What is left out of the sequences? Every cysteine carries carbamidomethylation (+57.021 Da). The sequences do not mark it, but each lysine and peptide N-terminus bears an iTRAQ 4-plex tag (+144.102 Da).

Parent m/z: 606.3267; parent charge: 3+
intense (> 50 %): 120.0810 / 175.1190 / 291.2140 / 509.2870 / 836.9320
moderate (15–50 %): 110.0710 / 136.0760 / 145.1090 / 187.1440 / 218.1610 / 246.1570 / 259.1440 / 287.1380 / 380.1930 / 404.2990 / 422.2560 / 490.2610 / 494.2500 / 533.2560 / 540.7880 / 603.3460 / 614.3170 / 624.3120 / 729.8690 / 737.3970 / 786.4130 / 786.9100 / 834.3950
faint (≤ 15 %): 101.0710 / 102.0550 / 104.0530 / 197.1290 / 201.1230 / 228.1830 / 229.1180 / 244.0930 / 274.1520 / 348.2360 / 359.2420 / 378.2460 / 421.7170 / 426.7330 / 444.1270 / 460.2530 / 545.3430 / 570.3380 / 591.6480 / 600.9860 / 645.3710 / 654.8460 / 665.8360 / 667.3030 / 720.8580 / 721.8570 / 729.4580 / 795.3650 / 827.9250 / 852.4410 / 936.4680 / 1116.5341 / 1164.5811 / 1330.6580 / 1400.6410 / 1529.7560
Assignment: TLQTLEIDLDSMK, carrying a sodium ion in place of a proton (+21.982 Da) at an undetermined site [0.90]
Protein's organism: Mus musculus
Measured neutral mass: 1815.958 Da
Identified fragments:
m/z 101.0710: Imm-Q
m/z 104.0530: Imm-M
m/z 145.1090: tag ion
m/z 218.1610: a1
m/z 246.1570: b1
m/z 291.2140: y1
m/z 359.2420: b2
m/z 422.2560: y2
m/z 509.2870: y3
m/z 570.3380: b4-H2O
m/z 624.3120: y4
m/z 665.8360: y10++
m/z 720.8580: y11-H2O++
m/z 729.8690: y11++
m/z 737.3970: y5
m/z 786.4130: y12++
m/z 786.9100: y12++ 13C
m/z 1116.5341: y8
m/z 1330.6580: y10

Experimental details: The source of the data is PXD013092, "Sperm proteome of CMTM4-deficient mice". The sample was sourced from Mus musculus. Experimental condition: material: sperm; itraq mix: Cmtm4 knockout and wild type. Protease: trypsin. The mass spectrometer used for acquisition was Q Exactive.